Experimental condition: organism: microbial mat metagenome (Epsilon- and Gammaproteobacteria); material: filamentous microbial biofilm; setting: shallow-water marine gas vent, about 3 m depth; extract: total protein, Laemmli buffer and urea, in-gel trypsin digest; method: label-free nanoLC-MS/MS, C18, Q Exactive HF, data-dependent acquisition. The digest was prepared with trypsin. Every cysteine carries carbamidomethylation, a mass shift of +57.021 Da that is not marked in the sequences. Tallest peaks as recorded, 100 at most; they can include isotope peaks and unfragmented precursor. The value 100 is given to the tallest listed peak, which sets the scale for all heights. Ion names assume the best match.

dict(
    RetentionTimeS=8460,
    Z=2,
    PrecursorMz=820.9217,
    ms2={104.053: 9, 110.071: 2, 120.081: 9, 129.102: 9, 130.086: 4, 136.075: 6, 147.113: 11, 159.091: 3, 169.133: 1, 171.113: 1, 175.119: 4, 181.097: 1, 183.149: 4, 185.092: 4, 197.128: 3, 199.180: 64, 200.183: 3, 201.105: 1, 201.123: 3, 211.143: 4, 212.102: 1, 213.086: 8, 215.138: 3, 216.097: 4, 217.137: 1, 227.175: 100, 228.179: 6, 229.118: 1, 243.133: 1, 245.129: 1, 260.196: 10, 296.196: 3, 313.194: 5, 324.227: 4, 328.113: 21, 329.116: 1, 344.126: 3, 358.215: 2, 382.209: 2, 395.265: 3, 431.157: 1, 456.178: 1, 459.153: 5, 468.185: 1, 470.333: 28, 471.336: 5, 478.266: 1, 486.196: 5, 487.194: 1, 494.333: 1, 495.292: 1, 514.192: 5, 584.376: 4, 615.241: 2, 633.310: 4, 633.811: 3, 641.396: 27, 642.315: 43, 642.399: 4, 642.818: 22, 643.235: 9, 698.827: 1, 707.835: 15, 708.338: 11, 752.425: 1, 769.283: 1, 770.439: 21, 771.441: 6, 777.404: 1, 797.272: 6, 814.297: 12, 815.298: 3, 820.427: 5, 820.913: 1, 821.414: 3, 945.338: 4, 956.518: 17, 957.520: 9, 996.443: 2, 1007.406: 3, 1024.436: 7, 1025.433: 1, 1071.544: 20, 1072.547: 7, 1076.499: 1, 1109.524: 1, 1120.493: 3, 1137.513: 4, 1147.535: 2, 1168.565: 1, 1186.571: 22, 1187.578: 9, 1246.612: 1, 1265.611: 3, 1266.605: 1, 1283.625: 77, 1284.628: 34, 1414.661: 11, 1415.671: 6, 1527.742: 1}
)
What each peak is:
* 104.053 = imm M
* 129.102 = y1-H2O+
* 130.086 = y1-NH3+
* 147.113 = y1+
* 159.091 = imm W
* 183.149 = int PL-CO
* 185.092 = int PD-CO
* 199.180 = a2+
* 200.183 = a2+ 13C
* 211.143 = int PL
* 212.102 = int NP
* 213.086 = int PD
* 217.137 = int LM-CO
* 227.175 = b2+
* 228.179 = b2+ 13C
* 245.129 = int LM
* 260.196 = y2+
* 324.227 = int PLL
* 328.113 = int PDD
* 329.116 = int PDD 13C
* 344.126 = int MPD
* 358.215 = b3+
* 382.209 = int GNPL
* 431.157 = int DWE
* 459.153 = int MPDD
* 470.333 = y4+
* 471.336 = y4+ 13C
* 487.194 = int WEGN
* 514.192 = int PDDW
* 584.376 = y5+
* 633.310 = y11-H2O++
* 633.811 = y11-H2O++ 13C
* 641.396 = y6+
* 642.315 = y11++
* 642.399 = y6+ 13C
* 642.818 = y11++ 13C
* 643.235 = int PDDWE
* 698.827 = y12-H2O++
* 707.835 = y12++
* 708.338 = y12++ 13C
* 752.425 = y7-H2O+
* 770.439 = y7+
* 771.441 = y7+ 13C
* 956.518 = y8+
* 957.520 = y8+ 13C
* 1071.544 = y9+
* 1072.547 = y9+ 13C
* 1168.565 = y10-H2O+
* 1186.571 = y10+
* 1187.578 = y10+ 13C
* 1265.611 = y11-H2O+
* 1266.605 = y11-H2O+ 13C
* 1283.625 = y11+
* 1284.628 = y11+ 13C
* 1414.661 = y12+
* 1415.671 = y12+ 13C
* 1527.742 = y13+
Possible identities:
1) ILMPDDWEGNPLLK (prob. 99%)
Modified residues: none
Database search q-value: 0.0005
Measured neutral mass: 1639.829 Da
Stretches of unproven order: P11-L12